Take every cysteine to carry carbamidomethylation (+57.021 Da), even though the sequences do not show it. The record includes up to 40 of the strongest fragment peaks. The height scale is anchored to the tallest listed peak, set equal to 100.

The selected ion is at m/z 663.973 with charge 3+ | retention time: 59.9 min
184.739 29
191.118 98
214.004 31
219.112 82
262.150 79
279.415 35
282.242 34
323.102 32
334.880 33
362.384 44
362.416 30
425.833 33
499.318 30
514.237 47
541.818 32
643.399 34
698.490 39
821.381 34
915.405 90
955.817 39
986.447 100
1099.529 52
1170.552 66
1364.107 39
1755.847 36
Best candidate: FAEETGGQALAGGWTHDSR
Assignment confidence: 0.90
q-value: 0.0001 | Protein match: NADH dehydrogenase [ubiquinone] flavoprotein 1, mitochondrial (CTHT_0040970, G0SA46) | Species: Chaetomium thermophilum | Precursor neutral mass: 1988.897 Da | Order not shown by the fragments: F1-A2, E3-A9, G12-T15, H16-D17, S18-R19
Identified fragments: 191.118 (a2) | 219.112 (b2) | 262.150 (y2) | 514.237 (y4) | 915.405 (y8) | 986.447 (y9) | 1099.529 (y10)

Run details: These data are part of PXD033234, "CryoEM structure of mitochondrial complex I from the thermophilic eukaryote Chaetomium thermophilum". Taxonomy: Thermochaetoides thermophila. Sample details: material: purified mitochondrial complex I. Protease used: trypsin. Instrument and fragmentation method: Orbitrap Fusion Lumos, HCD.